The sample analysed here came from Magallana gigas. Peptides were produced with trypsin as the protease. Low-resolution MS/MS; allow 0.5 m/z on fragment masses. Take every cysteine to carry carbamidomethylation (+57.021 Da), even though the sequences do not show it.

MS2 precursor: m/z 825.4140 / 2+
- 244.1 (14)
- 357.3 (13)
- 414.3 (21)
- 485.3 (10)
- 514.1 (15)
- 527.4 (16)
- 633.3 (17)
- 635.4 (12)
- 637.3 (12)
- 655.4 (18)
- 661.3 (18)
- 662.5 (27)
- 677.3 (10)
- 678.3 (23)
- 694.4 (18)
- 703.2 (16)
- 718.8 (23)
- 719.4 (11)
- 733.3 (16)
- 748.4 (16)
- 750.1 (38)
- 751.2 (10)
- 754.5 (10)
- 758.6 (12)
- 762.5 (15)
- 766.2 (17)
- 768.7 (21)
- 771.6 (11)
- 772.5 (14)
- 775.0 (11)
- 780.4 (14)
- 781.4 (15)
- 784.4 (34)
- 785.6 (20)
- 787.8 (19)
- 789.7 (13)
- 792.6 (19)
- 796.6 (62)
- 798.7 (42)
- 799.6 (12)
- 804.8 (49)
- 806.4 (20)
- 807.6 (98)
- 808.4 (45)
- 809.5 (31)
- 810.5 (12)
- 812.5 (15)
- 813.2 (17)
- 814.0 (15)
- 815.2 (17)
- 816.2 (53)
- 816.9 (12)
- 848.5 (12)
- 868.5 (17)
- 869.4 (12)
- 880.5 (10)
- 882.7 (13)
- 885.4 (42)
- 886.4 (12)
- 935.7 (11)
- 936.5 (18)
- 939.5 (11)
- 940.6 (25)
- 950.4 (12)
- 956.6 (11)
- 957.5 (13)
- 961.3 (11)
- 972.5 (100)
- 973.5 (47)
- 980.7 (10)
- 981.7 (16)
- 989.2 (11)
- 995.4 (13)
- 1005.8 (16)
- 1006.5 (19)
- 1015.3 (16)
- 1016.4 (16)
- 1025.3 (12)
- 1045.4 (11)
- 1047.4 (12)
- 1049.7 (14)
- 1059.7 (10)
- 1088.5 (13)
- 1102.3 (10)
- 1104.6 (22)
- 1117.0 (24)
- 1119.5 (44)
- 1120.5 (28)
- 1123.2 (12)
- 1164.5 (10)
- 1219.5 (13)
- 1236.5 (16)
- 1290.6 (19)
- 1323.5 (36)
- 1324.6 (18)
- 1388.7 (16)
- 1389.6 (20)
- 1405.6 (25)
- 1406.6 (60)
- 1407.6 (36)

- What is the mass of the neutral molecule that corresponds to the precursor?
  1648.813 Da, calculated as (m/z − 1.00728) × 2.

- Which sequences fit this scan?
  LMDGNFSTEQLGLPK - 99%

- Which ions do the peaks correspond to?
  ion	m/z
y2	244.1
y3	357.3
y4	414.3
y5	527.4
y6	655.4
y7	784.4
y8	885.4
y9	972.5
y10	1119.5
y12	1290.6
y13	1405.6
b6	678.3
b9	995.4
b11	1236.5
b13	1406.6
y6-18	637.3
b5-17	514.1
b6-17	661.3
b11-17	1219.5
b13-17	1389.6
p-18^2	816.2
y7 M+1	785.6
y8 M+1	886.4
y9 M+1	973.5
y10 M+1	1120.5
b13 M+1	1407.6

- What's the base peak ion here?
  It is y9 at m/z 972.5: the last 9 residues (STEQLGLPK), charge 1+.

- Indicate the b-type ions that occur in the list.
  b6, b9, b11 and b13.

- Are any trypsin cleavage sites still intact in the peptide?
  None were missed.

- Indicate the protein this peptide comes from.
  Phospholipid/glycerol acyltransferase domain-containing protein (A0A8W8IMQ1), residues 402 to 416; it is shared, with other genes numbering 1.